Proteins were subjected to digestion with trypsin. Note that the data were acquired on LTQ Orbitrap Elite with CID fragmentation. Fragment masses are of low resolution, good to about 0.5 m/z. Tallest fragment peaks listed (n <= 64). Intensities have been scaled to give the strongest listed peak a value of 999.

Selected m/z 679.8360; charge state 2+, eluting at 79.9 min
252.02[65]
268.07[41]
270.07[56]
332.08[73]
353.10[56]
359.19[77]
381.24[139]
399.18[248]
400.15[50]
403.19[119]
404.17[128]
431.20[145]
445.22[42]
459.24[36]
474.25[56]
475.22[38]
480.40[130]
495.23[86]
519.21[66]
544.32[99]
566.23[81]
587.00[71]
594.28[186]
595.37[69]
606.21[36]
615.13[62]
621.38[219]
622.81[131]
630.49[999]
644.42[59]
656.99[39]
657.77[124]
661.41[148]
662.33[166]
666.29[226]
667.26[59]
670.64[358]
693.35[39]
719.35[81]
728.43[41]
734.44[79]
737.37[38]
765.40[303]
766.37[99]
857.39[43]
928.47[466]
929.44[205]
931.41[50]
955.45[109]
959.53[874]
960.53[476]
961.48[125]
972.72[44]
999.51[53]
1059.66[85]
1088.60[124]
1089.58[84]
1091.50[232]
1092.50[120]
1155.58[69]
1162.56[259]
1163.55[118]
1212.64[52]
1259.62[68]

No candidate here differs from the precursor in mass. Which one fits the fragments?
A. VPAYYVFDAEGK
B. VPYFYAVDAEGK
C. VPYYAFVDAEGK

The answer is A. Totals of matched b and y ions: 16 for A, 10 for B and 11 for C.

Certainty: 0.99
Fragment ions:
268.07 b3
403.19 a4
404.17 y4
431.20 b4
519.21 y5
566.23 a5
594.28 b5
595.37 b5 iso1
621.38 y11-H2O²⁺
630.49 y11²⁺
666.29 y6
667.26 y6 iso1
670.64 precursor-H2O²⁺
693.35 b6
765.40 y7
766.37 y7 iso1
928.47 y8
929.44 y8 iso1
955.45 b8
1091.50 y9
1092.50 y9 iso1
1155.58 b10
1162.56 y10
1163.55 y10 iso1
1212.64 b11
1259.62 y11